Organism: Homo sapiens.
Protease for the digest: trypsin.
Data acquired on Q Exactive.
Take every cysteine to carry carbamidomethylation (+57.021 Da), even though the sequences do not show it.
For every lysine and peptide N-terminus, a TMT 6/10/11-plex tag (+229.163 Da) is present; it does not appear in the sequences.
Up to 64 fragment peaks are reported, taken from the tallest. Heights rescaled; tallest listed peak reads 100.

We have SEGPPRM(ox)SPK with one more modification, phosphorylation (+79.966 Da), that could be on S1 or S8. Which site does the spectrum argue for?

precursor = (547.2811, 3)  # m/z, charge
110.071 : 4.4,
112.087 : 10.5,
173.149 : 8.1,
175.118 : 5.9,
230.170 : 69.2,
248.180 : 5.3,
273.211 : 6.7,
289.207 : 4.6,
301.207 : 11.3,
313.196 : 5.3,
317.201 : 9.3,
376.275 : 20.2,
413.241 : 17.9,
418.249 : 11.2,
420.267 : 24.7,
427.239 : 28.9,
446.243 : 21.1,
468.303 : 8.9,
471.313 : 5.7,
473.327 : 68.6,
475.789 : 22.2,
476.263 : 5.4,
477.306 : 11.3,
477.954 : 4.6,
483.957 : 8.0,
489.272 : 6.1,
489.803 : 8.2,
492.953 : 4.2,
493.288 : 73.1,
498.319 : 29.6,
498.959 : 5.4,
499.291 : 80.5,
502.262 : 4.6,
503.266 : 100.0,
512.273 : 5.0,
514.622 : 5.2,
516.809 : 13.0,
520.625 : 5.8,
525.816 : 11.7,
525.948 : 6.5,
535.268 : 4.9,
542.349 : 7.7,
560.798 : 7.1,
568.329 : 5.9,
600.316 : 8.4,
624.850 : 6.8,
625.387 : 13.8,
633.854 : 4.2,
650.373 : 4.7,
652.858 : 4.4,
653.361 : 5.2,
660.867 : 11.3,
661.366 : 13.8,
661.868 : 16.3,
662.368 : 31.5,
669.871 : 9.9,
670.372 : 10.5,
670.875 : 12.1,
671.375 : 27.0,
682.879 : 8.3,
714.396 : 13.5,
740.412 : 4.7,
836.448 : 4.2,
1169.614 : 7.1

The location is S8: SEGPPRM(ox)S(ph)PK. b6++ at 427.239, b2+ at 446.243 and b3+ at 503.266: consistent with S8, not with S1.

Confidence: very strong
Assigned peaks: 112.087: imm. R-NH3; 230.170: cleaved tag; 289.207: a1+; 317.201: b1+; 376.275: y1+; 418.249: a2+; 427.239: b6++; 446.243: b2+; 473.327: y2+; 503.266: b3+; 514.622: precursor-H3PO4+++; 525.948: precursor-CH4SO+++; 535.268: b8-H3PO4++; 542.349: y3-H3PO4+; 600.316: b4+; 836.448: b6-NH3+